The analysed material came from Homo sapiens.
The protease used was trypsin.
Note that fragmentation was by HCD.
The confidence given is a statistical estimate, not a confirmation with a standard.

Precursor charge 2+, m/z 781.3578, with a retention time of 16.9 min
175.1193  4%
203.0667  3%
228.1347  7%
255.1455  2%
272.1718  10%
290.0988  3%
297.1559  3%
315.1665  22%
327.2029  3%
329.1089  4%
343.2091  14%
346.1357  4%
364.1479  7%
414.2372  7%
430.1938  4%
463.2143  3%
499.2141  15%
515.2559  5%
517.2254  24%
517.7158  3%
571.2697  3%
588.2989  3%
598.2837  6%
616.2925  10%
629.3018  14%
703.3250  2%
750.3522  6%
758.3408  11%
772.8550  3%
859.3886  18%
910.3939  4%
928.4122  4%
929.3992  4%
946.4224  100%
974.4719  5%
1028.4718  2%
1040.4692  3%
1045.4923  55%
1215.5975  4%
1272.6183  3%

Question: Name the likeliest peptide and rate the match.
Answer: {"SDSGK(ac)VSTENGDAPR": 0.99}

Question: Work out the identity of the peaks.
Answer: {"y1": 175.1193, "b2": 203.0667, "int. GK(ac)": 228.1347, "y2-NH3": 255.1455, "y2": 272.1718, "b3": 290.0988, "int. SGK(ac)-H2O": 297.1559, "int. SGK(ac)": 315.1665, "int. GK(ac)V": 327.2029, "b4-H2O": 329.1089, "y3": 343.2091, "int. SGK(ac)V": 414.2372, "int. DSGK(ac)": 430.1938, "b5-H2O": 499.2141, "y5": 515.2559, "b5": 517.2254, "a6": 588.2989, "b6-H2O": 598.2837, "b6": 616.2925, "y6": 629.3018, "b7": 703.3250, "y7": 758.3408, "y8": 859.3886, "y9-H2O": 928.4122, "y9-NH3": 929.3992, "y9": 946.4224, "y10-NH3": 1028.4718, "y10": 1045.4923, "y11": 1215.5975, "y12": 1272.6183}